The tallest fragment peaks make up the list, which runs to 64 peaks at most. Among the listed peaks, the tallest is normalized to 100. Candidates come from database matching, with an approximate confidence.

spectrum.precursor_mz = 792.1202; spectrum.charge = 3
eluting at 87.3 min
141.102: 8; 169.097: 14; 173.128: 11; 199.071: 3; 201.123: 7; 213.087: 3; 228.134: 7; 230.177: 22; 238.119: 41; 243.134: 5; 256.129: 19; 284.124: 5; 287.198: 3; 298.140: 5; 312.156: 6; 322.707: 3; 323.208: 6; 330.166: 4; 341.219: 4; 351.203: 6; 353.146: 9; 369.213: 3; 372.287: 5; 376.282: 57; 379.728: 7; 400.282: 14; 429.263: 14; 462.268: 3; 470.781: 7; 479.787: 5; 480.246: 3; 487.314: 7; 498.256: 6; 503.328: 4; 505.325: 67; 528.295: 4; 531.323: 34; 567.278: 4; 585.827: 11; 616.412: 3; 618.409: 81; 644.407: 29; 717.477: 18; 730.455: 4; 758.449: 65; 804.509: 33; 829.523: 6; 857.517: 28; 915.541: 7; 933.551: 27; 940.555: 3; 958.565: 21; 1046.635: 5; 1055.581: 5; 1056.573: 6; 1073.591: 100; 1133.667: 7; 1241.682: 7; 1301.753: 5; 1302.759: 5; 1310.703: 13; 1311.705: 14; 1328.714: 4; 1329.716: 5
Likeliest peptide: [TMT6plex]-GLMLNVTDPASIESVLEK[TMT6plex] (confidence 0.99)
Elemental formula: C99[13C]8H182N22[15N]2O33S; Monoisotopic mass: 2373.3231 Da; Precursor mass error: +6.6 ppm; Intensity explained: 88%; Stretches of unproven order: P9-A10
Peak labels: 141.102 -> PA-CO internal, 169.097 -> PA internal, 173.128 -> VT-CO internal, 201.123 -> VT internal, 213.087 -> DP internal, 228.134 -> LN internal, 238.119 -> PAS-H2O internal, 243.134 -> IE internal, 256.129 -> PAS internal, 284.124 -> DPA internal, 287.198 -> b1, 312.156 -> SIE-H2O internal, 330.166 -> SIE internal, 369.213 -> PASI internal, 372.287 -> a2, 376.282 -> y1, 400.282 -> b2, 487.314 -> y2-H2O, 498.256 -> PASIE internal, 503.328 -> a3, 505.325 -> y2, 531.323 -> b3, 616.412 -> a4, 618.409 -> y3, 644.407 -> b4, 717.477 -> y4, 730.455 -> a5, 758.449 -> b5, 804.509 -> y5, 829.523 -> a6, 857.517 -> b6, 915.541 -> y6-H2O, 933.551 -> y6, 940.555 -> b7-H2O, 958.565 -> b7, 1046.635 -> y7, 1055.581 -> b8-H2O, 1056.573 -> b8-NH3, 1073.591 -> b8, 1133.667 -> y8, 1241.682 -> b10, 1301.753 -> y10, 1302.759 -> y10 13C, 1310.703 -> b11-H2O, 1311.705 -> b11-NH3, 1328.714 -> b11, 1329.716 -> b11 13C

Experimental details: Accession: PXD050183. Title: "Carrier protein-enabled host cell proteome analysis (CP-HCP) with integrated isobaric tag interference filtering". Organism(s): Escherichia coli. Conditions of this sample: strain: DH5-alpha; material: cell lysate digest; medium: LB broth. The digesting enzyme was trypsin. Fragmentation was carried out by HCD, with Orbitrap Fusion as the instrument.